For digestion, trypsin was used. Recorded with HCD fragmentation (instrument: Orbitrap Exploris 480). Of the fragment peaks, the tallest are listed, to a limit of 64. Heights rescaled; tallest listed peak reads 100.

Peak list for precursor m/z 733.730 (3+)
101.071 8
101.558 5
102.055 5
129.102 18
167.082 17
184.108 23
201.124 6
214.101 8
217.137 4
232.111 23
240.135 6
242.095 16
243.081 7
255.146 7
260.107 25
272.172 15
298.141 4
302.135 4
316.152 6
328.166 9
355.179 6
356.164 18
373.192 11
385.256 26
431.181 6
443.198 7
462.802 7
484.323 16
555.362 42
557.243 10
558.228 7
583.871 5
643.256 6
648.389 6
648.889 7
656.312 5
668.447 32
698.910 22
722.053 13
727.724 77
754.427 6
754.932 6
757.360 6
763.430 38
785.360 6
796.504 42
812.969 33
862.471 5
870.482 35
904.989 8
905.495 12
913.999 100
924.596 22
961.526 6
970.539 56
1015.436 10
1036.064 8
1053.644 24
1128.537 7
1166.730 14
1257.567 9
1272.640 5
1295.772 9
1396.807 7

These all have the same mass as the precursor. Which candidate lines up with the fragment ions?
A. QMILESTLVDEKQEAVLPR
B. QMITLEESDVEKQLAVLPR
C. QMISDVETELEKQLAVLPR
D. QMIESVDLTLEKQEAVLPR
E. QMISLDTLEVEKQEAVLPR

Select C (QMISDVETELEKQLAVLPR). The b and y ions that match come to 10 for A, 14 for B, 23 for C, 11 for D and 10 for E.

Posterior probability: 99%
Ion assignments: 272.172 (y2), 385.256 (y3), 484.323 (y4), 555.362 (y5), 668.447 (y6), 796.504 (y7), 924.596 (y8), 462.802 (y8^2), 1053.644 (y9), 1166.730 (y10), 583.871 (y10^2), 1295.772 (y11), 648.389 (y11^2), 1396.807 (y12), 698.910 (y12^2), 763.430 (y13^2), 812.969 (y14^2), 870.482 (y15^2), 913.999 (y16^2), 970.539 (y17^2), 1036.064 (y18^2), 260.107 (b2), 373.192 (b3), 255.146 (y2-NH3), 754.427 (y13-H2O^2), 904.989 (y16-H2O^2), 961.526 (y17-H2O^2), 242.095 (b2-H2O), 243.081 (b2-NH3), 355.179 (b3-H2O), 356.164 (b3-NH3), 443.198 (b4-NH3), 557.243 (b5-H2O), 558.228 (b5-NH3), 656.312 (b6-H2O), 785.360 (b7-H2O), 1015.436 (b9-H2O), 1128.537 (b10-H2O), 1257.567 (b11-H2O), 757.360 (b13-H2O^2), 101.071 (a1), 232.111 (a2), 727.724 (parent-H2O^3), 201.124 (int(IS)), 298.141 (int(ISD-H2O)), 302.135 (int(SDV)), 316.152 (int(ISD)), 431.181 (int(SDVE)), 102.055 (imm(E)), 648.889 (y11^2+i), 754.932 (y13-H2O^2+i), 905.495 (y16-H2O^2+i)